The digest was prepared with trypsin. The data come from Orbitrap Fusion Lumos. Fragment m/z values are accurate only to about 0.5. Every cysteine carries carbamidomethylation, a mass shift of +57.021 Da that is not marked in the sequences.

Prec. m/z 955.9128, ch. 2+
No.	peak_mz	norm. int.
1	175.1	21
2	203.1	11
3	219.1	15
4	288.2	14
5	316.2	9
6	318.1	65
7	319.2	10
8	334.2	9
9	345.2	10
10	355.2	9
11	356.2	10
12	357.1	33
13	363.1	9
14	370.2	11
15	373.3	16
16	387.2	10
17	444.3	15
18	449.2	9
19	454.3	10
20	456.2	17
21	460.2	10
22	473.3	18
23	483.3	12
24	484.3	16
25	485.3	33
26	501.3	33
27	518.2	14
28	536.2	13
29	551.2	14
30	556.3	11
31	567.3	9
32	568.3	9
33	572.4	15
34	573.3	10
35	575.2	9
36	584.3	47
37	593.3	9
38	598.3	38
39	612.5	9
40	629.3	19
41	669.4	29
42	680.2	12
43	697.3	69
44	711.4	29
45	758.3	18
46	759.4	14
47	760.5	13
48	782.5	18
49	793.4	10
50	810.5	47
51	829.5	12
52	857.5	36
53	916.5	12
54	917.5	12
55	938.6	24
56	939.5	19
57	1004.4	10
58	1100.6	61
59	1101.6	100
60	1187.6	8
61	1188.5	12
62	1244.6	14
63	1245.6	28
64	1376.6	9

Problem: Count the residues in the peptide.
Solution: Peptide length = 19 residues.

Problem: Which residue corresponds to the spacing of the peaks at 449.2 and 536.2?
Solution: Observed 87.0, residue mass 87.0, matched to serine (S).

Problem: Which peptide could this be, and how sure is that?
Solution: SDDMSMGSPSSAGEQGVLR
Match probability: 0.99

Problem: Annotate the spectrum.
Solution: y1 (175.1) | y2 (288.2) | y3 (387.2) | y4 (444.3) | y5 (572.4) | y7 (758.3) | y8 (829.5) | y9 (916.5) | y11 (1100.6) | y12 (1187.6) | y13 (1244.6) | b2 (203.1) | b3 (318.1) | b4 (449.2) | b5 (536.2) | y3-NH3 (370.2) | b5-H2O (518.2)